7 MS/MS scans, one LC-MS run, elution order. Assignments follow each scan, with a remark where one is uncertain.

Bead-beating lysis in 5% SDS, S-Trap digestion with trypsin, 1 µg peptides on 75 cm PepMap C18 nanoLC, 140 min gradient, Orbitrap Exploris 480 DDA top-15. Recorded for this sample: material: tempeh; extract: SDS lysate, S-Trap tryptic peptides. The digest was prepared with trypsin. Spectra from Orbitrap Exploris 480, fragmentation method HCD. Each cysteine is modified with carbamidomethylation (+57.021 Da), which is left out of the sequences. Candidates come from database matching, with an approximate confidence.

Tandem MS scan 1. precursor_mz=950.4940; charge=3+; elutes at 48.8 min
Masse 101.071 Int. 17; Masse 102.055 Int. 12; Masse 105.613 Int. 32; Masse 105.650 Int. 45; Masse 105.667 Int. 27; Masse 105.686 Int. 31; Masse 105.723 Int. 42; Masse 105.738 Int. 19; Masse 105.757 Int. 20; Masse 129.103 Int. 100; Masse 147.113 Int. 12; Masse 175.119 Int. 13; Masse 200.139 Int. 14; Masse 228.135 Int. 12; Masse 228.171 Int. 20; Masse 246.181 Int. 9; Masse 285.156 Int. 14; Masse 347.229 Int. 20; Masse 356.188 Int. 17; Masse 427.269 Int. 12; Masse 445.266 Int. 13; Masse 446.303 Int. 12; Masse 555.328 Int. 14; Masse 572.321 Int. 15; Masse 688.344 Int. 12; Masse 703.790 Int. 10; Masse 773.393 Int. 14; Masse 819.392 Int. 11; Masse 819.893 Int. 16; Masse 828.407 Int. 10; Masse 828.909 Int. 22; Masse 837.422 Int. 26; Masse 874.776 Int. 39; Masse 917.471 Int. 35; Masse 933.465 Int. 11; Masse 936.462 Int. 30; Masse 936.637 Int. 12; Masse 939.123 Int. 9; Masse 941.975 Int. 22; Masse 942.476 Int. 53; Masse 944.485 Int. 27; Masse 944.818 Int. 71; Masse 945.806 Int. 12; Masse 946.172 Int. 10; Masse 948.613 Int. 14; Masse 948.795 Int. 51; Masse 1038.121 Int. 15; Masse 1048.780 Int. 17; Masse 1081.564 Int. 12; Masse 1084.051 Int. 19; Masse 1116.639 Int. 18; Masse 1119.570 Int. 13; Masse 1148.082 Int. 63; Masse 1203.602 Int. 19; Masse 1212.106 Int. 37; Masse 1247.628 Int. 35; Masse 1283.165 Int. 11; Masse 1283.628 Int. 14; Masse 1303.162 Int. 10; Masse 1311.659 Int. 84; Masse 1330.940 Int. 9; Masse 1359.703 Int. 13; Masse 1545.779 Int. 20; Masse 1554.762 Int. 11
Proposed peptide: VKGAAQGATEAVKQTLGLGEHDQDNRR [0.90]
Identified fragments:
ion	m/z
immonium Q	101.07
immonium E	102.06
y1	175.12
int GLG	228.14
b2	228.17
b5	427.27
y3	445.27
b6	555.33
y5	688.34
y14++	819.89
y25+++	874.78
y26+++	917.47
prec-H2O+++	944.49
prec-NH3+++	944.82
b22++	1081.56
y19++	1084.05
y20++	1119.57
y21++	1148.08
y22-NH3++	1203.60
y22++	1212.11
y23++	1247.63
y25-NH3++	1303.16
y25++	1311.66

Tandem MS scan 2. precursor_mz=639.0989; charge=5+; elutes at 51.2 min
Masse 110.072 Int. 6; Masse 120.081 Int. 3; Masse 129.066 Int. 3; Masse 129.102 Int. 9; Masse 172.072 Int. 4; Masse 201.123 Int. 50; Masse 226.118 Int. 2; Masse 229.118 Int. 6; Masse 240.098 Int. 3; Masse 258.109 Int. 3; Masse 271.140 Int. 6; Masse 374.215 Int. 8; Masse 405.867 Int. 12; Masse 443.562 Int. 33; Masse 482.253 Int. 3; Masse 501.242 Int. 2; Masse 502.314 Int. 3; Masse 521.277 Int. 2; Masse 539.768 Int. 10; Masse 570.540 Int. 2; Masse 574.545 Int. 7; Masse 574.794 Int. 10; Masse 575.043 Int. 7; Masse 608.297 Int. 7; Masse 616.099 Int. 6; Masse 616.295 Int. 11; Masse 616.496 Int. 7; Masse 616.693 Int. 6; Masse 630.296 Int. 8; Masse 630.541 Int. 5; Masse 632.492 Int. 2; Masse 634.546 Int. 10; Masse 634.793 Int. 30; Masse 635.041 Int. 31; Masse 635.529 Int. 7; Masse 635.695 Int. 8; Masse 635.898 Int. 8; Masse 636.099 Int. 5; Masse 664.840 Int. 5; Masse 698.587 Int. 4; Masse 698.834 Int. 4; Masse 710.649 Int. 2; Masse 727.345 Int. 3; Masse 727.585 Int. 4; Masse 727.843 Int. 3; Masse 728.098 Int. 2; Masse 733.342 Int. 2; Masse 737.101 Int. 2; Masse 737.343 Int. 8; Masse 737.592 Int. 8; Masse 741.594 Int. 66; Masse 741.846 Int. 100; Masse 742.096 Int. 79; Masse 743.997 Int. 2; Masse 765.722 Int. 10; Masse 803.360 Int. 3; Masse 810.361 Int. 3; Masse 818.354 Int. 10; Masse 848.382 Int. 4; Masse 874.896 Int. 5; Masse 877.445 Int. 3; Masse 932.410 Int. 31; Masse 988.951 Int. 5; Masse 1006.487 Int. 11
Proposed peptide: DIGDINRTNERDEGYDLHDEANFKQAR [0.90]
Identified fragments:
ion	m/z
immonium H	110.07
immonium F	120.08
a2	201.12
b2	229.12
y3	374.22
y10+++	405.87
y11+++	443.56
y8++	482.25
int RTNE	501.24
y4	502.31
y9++	539.77
y10++	608.30
y26^5	616.10
y26^5 13C	616.30
y26^5 13C2	616.50
y26^5 13C3	616.69
prec-NH3^5	635.70
prec-NH3^5 13C	635.90
prec-NH3^5 13C2	636.10
y11++	664.84
y20+++	803.36
b21+++	810.36
b15++	874.90
b16++	932.41
b17++	988.95
Apparently also in the isolation window: NGVEENICTLK, 2+, precursor 638.82. Ions: b2 172.07, b3 271.14, y4 521.28, y7 877.45, y8 1006.49

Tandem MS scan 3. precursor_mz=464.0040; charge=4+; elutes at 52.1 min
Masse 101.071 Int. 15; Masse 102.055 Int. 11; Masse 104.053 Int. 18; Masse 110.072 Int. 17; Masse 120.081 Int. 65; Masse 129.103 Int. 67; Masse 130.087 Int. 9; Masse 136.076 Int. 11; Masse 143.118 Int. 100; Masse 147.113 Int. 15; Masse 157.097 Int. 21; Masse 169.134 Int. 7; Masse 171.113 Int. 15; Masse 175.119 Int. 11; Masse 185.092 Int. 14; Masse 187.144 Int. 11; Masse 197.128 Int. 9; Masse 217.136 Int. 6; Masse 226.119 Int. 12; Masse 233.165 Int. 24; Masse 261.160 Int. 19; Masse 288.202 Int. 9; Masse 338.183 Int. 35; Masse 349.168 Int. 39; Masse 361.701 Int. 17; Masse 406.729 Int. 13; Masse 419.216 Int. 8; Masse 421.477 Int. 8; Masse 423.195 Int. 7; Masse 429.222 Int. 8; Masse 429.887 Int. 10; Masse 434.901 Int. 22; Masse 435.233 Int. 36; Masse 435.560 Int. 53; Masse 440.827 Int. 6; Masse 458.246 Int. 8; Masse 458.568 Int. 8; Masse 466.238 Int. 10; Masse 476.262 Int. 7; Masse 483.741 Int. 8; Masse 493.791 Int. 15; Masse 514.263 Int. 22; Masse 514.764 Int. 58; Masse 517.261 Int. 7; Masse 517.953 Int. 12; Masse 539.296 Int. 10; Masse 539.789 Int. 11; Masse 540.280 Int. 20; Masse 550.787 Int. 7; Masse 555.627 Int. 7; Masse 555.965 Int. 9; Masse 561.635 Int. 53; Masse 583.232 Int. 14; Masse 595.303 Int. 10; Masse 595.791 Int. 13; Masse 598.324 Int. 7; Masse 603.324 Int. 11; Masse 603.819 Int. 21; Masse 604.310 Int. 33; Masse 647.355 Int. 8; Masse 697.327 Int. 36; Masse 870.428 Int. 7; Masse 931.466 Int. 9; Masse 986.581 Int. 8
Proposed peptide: GIMDKIKEKLPGGHSDK [0.90]
Identified fragments:
ion	m/z
immonium E	102.06
immonium M	104.05
immonium H	110.07
y1-H2O	129.10
y1-NH3	130.09
a2	143.12
y1	147.11
b2	171.11
y3	349.17
y15++++	421.48
b8++	458.25
y14+++	517.95
y15+++	561.64
y11++	598.32
y7	697.33

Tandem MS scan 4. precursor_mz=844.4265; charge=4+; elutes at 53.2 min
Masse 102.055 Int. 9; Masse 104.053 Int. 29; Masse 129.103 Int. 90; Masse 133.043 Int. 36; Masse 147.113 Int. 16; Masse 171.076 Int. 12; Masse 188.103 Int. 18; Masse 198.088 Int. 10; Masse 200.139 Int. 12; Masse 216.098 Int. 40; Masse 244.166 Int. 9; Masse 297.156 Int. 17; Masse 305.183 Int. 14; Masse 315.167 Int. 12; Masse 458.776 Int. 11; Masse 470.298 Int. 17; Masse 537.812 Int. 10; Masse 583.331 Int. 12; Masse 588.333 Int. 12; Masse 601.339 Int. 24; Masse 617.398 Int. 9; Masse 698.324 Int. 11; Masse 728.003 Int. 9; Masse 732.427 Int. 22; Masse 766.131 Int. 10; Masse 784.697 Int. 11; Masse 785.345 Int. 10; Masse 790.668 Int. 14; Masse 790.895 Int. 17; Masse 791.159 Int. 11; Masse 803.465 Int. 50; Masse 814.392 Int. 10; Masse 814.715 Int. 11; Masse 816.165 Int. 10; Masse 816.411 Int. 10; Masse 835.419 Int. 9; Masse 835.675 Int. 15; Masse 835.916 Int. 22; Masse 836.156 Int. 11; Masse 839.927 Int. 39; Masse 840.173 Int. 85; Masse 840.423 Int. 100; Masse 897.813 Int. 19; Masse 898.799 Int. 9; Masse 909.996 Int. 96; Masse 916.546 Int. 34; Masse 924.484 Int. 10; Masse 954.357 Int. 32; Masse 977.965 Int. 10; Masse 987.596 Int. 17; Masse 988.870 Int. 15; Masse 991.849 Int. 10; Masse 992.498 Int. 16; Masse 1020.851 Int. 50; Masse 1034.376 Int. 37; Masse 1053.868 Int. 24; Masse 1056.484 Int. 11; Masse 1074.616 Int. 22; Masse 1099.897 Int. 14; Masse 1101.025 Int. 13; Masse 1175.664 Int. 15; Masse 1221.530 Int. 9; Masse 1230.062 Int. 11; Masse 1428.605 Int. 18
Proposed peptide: NTVSSDHQENTGSAKPSTISSATSAIADKAISAK [0.90]
Identified fragments:
ion	m/z
immonium E	102.06
y1-H2O	129.10
y1	147.11
a2	188.10
b2-H2O	198.09
y2-H2O	200.14
b2	216.10
b3-H2O	297.16
y3	305.18
b3	315.17
y9++	458.78
y11++	537.81
y12++	588.33
y6	617.40
y7	732.43
y8	803.47
prec-H2O++++	839.93
prec-NH3++++	840.17
prec-NH3++++ 13C	840.42
y19++	910.00
y9	916.55
y28+++	924.48
b19++	977.97
y10	987.60
y31+++	1020.85
y32+++	1053.87
b21-NH3++	1056.48
y11	1074.62
y12	1175.66
b25++	1230.06
b14	1428.61

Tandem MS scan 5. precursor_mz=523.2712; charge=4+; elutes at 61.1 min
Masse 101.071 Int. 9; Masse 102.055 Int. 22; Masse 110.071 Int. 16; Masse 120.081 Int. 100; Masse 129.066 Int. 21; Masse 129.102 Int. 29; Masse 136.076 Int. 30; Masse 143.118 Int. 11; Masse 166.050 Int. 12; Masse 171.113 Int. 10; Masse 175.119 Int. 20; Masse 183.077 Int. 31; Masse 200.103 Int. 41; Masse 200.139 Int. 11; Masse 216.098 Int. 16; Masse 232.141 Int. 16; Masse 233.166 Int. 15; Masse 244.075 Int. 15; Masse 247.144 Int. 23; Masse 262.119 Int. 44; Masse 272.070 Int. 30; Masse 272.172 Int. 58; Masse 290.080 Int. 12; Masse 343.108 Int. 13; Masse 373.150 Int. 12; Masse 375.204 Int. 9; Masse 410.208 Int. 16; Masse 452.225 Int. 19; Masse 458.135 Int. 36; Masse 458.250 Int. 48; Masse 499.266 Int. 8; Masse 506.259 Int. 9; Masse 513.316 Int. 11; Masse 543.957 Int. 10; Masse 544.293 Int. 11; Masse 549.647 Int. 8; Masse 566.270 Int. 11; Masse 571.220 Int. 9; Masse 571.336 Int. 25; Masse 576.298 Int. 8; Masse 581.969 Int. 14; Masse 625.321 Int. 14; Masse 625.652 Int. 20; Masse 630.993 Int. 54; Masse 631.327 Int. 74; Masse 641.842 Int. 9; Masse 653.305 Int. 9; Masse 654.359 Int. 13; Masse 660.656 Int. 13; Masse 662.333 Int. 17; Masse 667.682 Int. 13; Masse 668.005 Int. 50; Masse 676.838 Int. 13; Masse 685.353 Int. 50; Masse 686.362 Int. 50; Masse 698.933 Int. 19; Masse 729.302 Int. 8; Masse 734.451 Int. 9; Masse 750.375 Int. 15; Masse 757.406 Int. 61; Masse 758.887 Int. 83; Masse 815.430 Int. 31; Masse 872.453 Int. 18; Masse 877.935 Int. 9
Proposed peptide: AQFNIFSKRPTFSNGYGR [0.99]
Identified fragments:
ion	m/z
immonium Q	101.07
immonium F	120.08
immonium Y	136.08
y1	175.12
b2-NH3	183.08
b2	200.10
y2	232.14
int FNI	375.20
y4	452.23
y13+++	506.26
y14+++	543.96
y14+++ 13C	544.29
y5	566.27
y15+++	581.97
y16+++	630.99
y16+++ 13C	631.33
y11++	641.84
y6	653.31
y12-NH3++	676.84
y12++	685.35
y13-NH3++	750.38
y13++	758.89
y14++	815.43
y15++	872.45

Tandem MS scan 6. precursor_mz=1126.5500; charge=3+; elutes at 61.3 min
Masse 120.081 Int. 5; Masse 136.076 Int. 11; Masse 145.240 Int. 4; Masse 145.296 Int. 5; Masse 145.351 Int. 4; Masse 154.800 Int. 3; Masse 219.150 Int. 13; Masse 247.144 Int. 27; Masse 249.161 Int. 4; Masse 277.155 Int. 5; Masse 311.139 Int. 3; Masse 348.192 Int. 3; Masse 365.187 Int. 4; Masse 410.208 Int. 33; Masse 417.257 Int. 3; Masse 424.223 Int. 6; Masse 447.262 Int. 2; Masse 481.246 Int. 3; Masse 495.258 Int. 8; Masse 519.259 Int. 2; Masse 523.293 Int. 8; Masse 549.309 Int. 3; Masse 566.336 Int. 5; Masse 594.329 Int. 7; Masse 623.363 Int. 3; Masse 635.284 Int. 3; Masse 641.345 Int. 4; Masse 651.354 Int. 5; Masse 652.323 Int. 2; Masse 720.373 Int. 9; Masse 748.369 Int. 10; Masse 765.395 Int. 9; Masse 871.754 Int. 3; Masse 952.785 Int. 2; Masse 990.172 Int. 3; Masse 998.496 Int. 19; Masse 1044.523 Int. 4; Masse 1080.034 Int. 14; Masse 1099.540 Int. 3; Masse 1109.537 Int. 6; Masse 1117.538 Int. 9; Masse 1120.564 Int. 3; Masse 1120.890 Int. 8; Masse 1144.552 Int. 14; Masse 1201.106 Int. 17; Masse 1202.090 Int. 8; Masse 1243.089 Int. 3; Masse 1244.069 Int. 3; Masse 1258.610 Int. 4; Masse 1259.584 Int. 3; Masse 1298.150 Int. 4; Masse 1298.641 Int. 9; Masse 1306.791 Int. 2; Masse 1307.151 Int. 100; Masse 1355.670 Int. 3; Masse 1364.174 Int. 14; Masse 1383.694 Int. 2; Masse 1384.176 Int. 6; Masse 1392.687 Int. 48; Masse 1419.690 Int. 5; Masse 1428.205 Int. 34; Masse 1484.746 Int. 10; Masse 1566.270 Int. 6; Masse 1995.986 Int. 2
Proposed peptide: VFYLAGNPDIEYPETMQQQQQQKSHGGRK [0.90]
Identified fragments:
ion	m/z
immonium F	120.08
immonium Y	136.08
a2	219.15
b2	247.14
int YL-CO	249.16
int YL	277.16
int FY	311.14
int YLA	348.19
b3	410.21
y4	417.26
int FYL	424.22
b4	523.29
a5	566.34
b5	594.33
a6	623.36
y6	641.35
b6	651.35
b7-NH3	748.37
b7	765.40
y17++	998.50
y18++	1080.03
prec-H2O+++	1120.56
prec-NH3+++	1120.89
y19++	1144.55
y20++	1201.11
y21++	1258.61
y22-H2O++	1298.15
y22-NH3++	1298.64
y22++	1307.15
y23-NH3++	1355.67
y23++	1364.17
y24-NH3++	1384.18
y24++	1392.69
y25-NH3++	1419.69
y25++	1428.21
y26++	1484.75
y27++	1566.27
y17	1995.99

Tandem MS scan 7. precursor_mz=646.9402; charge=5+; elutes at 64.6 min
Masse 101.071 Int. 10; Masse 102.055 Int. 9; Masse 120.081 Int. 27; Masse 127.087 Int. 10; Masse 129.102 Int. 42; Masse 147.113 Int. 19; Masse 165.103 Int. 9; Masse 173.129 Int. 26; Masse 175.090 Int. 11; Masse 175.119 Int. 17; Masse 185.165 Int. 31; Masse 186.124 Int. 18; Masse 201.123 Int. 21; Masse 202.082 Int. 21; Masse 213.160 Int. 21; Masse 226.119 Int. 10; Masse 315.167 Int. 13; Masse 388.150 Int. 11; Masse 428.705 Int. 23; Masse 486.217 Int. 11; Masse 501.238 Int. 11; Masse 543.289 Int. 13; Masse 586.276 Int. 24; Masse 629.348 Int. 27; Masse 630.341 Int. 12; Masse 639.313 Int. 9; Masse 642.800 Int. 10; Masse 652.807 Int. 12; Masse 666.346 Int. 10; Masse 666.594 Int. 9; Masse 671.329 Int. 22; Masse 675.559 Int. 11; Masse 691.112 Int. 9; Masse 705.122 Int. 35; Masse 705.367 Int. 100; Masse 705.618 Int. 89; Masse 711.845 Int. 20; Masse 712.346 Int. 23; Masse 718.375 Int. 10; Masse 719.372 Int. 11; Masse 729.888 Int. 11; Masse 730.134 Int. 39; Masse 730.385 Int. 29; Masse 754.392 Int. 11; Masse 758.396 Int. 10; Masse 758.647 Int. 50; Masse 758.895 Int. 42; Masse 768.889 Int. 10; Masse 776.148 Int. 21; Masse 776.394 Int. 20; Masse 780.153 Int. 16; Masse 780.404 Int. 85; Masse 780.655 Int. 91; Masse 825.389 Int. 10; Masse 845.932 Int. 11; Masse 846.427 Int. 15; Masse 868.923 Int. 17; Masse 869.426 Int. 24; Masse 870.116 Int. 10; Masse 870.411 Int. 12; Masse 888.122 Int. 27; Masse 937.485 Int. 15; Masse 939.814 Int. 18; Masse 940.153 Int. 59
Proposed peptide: ISNVGVEQDKGVSVKDYLVDKLRPGDEDR [0.60]
Identified fragments:
ion	m/z
immonium Q	101.07
immonium E	102.06
a2	173.13
y1	175.12
b2	201.12
b3	315.17
y9++	543.29
y25+++	939.81